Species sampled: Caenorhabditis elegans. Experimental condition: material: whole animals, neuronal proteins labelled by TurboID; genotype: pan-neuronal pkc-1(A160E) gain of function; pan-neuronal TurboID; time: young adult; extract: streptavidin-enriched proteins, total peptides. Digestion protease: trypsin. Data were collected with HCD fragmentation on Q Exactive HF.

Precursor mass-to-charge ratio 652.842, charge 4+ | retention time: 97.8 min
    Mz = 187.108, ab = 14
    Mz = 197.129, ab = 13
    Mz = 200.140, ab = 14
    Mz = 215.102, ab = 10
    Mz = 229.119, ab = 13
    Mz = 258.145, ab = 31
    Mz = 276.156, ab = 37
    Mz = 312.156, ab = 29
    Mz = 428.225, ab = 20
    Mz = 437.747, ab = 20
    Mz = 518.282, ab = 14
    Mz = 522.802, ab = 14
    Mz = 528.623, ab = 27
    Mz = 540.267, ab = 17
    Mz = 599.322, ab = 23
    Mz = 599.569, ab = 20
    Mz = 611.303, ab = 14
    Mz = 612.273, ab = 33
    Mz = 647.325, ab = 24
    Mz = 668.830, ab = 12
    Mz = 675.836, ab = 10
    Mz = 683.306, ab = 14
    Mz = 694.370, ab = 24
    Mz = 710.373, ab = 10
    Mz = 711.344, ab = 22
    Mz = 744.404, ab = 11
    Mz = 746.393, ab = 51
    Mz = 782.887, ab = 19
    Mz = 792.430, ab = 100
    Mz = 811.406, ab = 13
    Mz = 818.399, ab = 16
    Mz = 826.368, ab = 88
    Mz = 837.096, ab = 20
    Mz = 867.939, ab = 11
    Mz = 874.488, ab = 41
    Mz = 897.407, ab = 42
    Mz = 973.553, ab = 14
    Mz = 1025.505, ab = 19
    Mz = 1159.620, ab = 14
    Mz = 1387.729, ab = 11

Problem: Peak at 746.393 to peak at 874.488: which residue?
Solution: They sit 128.095 apart, and that matches lysine (K) (residue mass 128.095).

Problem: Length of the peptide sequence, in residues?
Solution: Length: 24 residues.

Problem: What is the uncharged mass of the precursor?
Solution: Using (m/z − 1.00728) × 4, the mass is 2607.339 Da.

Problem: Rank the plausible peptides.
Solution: VDGRPGEN(+0.98)AKPVDLDAVKVELEEK
P(correct): 0.99
Other possibilities: -

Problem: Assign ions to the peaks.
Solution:
  187.108 a2+
  197.129 int. PV
  200.140 int. AK
  215.102 b2+
  229.119 int. DL
  258.145 y2-H2O+
  276.156 y2+
  312.156 int. PVD
  428.225 b4+
  437.747 y7++
  518.282 y4+
  522.802 y9++
  528.623 y14+++
  540.267 int. PVDLD
  599.322 y22++++
  599.569 y22++++ 13C
  611.303 int. PVDLDA
  647.325 y5+
  668.830 b13++
  694.370 y12++
  711.344 b7+
  746.393 y6+
  782.887 b15++
  792.430 y14++
  818.399 b16++
  826.368 b8+
  837.096 y23+++
  867.939 b17++
  874.488 y7+
  897.407 b9+
  973.553 y8+
  1025.505 b10+
  1159.620 y10+
  1387.729 y12+